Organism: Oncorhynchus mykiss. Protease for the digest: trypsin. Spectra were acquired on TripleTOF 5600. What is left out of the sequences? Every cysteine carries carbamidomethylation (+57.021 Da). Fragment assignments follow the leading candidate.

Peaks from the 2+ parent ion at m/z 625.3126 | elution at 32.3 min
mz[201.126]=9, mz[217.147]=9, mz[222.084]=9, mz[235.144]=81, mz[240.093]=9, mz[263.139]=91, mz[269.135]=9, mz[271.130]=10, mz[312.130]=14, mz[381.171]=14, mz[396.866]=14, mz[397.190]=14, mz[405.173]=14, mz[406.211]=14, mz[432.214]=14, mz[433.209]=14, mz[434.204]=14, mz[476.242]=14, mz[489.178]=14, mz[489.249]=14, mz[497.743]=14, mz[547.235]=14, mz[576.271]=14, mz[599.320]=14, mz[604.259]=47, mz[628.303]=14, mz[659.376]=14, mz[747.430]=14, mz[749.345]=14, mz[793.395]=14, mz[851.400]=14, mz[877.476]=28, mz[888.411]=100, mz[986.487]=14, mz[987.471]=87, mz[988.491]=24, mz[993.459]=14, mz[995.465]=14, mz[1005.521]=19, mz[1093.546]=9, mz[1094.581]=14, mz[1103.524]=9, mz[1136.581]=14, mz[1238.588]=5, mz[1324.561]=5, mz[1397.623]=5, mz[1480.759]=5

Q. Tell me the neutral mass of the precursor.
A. 1248.611 Da; that is (m/z − 1.00728) times 2.

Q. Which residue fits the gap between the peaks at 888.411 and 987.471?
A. A residue mass of 99.068, that of valine (V), matches the observed gap of 99.060.

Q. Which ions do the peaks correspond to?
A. y4 (433.209), y6 (604.259), y9 (888.411), y10 (987.471), b2 (263.139), b10 (988.491), b11 (1103.524), a2 (235.144), internal YVGN (434.204)

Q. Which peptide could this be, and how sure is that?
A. VYVGNLGNNGDK
How sure: 0.99
Competing matches: -

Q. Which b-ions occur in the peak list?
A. b2, b10 and b11.

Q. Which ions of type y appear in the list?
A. y4, y6, y9 and y10.

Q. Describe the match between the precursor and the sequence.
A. Error +0.6 ppm vs. calculated m/z 625.3122.